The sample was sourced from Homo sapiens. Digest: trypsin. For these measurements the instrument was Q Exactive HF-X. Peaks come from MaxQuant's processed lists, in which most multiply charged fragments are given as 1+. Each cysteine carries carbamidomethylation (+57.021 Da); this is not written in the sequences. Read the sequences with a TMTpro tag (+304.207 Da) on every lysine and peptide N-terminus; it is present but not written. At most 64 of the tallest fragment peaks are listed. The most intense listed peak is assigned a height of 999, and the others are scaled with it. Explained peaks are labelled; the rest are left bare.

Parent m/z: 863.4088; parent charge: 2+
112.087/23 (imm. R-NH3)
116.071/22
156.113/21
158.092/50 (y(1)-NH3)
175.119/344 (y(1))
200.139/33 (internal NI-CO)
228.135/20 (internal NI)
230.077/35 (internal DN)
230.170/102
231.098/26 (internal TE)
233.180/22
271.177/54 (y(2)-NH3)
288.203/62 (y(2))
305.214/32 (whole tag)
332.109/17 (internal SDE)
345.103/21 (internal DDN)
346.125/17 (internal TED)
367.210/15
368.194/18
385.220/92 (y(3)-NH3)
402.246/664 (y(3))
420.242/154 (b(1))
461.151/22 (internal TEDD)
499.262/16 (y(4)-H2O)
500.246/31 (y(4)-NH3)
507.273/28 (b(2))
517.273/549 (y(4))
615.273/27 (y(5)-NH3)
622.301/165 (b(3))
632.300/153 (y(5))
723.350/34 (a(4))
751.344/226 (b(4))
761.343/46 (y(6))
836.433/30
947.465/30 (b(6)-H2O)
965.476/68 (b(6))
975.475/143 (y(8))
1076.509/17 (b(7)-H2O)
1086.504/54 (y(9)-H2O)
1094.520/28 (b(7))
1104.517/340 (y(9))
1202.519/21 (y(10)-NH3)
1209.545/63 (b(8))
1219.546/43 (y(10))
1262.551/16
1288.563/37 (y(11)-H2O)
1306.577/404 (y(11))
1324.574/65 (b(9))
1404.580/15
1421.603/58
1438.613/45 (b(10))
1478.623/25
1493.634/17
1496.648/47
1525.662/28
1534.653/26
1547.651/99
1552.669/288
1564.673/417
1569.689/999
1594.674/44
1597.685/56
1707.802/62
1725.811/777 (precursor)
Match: DSDEITEDDNIR (very strong, 99%)
Modifications: only the fixed ones
Precursor mass error: +0.3 ppm
Bonds covered: 10 of 11
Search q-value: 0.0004
Source protein: Titin (TTN, Q8WZ42)
Location: 5449-5460
Neutral mass: 1724.803 Da